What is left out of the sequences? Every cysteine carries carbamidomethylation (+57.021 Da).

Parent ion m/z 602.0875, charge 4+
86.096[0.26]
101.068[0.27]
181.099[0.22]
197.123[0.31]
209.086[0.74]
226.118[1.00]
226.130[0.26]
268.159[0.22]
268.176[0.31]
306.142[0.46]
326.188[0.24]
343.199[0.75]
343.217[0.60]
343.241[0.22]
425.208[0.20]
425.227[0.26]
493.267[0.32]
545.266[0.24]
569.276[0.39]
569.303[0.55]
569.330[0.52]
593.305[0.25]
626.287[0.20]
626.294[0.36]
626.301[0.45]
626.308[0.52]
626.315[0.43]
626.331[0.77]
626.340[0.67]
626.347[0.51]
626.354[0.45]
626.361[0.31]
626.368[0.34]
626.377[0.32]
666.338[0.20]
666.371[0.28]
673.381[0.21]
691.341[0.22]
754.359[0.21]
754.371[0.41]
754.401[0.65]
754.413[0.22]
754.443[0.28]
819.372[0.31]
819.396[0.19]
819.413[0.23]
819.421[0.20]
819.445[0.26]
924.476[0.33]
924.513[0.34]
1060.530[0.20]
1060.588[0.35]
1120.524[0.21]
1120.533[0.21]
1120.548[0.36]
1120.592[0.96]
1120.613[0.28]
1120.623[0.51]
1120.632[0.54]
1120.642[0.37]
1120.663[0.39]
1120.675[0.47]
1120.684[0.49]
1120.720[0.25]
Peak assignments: 343.22: y3+ | 569.30: y5+ | 626.33: y6+ | 754.37: y7+ | 924.48: y9+ | 1120.61: y11+ | 673.38: y13++ | 691.34: b7+ | 819.40: b8+ | 1060.53: b10+ | 326.19: y3-NH3+ | 209.09: b2-H2O+ | 306.14: b3-H2O+ | 545.27: b6-H2O+ | 425.21: internal PAQQ | 593.31: internal PAPAQQ | 86.10: Imm-L/I | 101.07: Imm-Q
Leading candidate: EPPAPAQQLQPQPVAVQGPEPAR (90%)
Modified residues: none
Elemental formula: C106H169N31O33
Calculated monoisotopic mass: 2404.2499 Da
Precursor error: +29.5 ppm
Bond coverage: 9 of 22
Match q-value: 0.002
Observed mass: 2404.321 Da
Order not shown by the fragments: E1-Q7, L9-Q10, P11-Q12, P13-V14, A15-V16, P19-E20, P21-R23

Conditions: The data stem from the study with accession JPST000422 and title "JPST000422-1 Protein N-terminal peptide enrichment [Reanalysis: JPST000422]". The sample: run type: fraction series; organism: Homo sapiens; strain: HEK293T; material: cells; extract: TrypN digest, SCX salt gradient fractionation; fraction: SCX fraction 15. Protein cleavage by trypsin. Instrument | Orbitrap Fusion Lumos.